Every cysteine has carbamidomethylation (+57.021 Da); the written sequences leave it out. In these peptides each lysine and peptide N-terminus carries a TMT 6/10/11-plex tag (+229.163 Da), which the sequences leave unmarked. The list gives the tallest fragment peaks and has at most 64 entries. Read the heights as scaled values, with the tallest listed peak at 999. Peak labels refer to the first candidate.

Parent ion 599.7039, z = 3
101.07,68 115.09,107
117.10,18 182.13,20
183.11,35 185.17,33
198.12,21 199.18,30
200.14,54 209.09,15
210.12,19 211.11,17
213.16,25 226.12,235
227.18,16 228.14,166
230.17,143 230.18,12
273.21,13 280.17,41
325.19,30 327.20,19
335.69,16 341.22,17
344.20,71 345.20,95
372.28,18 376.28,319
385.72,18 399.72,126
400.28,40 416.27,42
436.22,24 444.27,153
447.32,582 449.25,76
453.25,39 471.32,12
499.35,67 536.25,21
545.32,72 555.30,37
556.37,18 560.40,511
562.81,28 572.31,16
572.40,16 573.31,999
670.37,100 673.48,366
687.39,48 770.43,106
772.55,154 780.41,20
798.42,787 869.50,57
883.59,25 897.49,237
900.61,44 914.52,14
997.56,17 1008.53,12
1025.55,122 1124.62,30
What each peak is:
376.28 y1 +K
447.32 y2 +A
560.40 y3 +L
673.48 y4 +I
772.55 y5 +V
900.61 y6 +Q
345.20 b1 +D
444.27 b2 +V
573.31 b3 +E
670.37 b4 +P
798.42 b5 +Q
897.49 b6 +V
1025.55 b7 +Q
1124.62 b8 +V
883.59 y6-NH3
555.30 b3-H2O
780.41 b5-H2O
1008.53 b7-NH3
416.27 a2
545.32 a3
770.43 a5
869.50 a6
997.56 a7
185.17 internal-VI-CO
198.12 internal-PQ-CO
199.18 internal-IL-CO
200.14 internal-QV-CO
213.16 internal-VI
226.12 internal-PQ
227.18 internal-IL
228.14 internal-QV
325.19 internal-PQV
327.20 internal-VQV
341.22 internal-QVI
453.25 internal-PQVQ
101.07 Q immonium
230.17 tag ion
Candidates, best first:
* DVEPQVQVILAK: 99%
Modifications: only the fixed ones
Chemical formula: C76[13C]8H143N17[15N]2O23
Calculated mass: 1796.0813 Da
Mass error: +4.7 ppm
Intensity explained: 86%
Bonds covered: 11 of 11
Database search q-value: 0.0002
From protein: Formiminotransferase-cyclodeaminase (Dhaf_3495, B8FQ52)
Location: 57-68
Observed mass: 1796.090 Da

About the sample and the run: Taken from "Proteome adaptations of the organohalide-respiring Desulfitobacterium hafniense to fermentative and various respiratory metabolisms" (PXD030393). The material is from Desulfitobacterium hafniense DCB-2. The digestion used trypsin. Instrument: Orbitrap Fusion Lumos (fragmentation by HCD).